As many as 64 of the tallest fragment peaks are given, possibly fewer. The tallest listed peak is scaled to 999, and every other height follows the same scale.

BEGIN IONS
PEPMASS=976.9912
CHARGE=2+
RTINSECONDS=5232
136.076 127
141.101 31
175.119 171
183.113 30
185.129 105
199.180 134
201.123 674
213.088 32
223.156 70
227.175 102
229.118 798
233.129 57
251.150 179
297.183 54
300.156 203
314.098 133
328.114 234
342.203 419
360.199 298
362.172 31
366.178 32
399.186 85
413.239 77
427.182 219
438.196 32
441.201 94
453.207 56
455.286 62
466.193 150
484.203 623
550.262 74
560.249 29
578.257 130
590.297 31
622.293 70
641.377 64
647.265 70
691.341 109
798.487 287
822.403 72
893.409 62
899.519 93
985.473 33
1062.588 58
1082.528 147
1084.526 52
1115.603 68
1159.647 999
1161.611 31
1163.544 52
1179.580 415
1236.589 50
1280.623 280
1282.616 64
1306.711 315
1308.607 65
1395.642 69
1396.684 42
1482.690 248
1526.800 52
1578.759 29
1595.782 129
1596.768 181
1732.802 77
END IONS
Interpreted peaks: [(175.119, "y1 +R"), (798.487, "y7"), (899.519, "y8 +T"), (1062.588, "y9 +Y"), (1159.647, "y10 +P"), (1306.711, "y11 +F"), (1526.800, "y13 +GY"), (314.098, "b3 +TN(-17.03)D"), (427.182, "b4 +L"), (484.203, "b5 +G"), (647.265, "b6 +Y"), (466.193, "b5-18"), (399.186, "a4"), (362.172, "internal PYT"), (136.076, "Y immonium")]
Suggested sequence: TN(-17.03)DLGYFPYTPATQLIR
P(correct): 0.70
Alternative assignments: anything else, 0.30

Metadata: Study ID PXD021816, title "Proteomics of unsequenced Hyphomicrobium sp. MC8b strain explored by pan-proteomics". Sampled organism(s): Hyphomicrobium sp. MC8b. The sample: strain: MC8b; material: cells; medium: mineral minimal medium; time: exponential phase; genome: PRJEB40967. Digested with trypsin. Spectra from Q Exactive HF.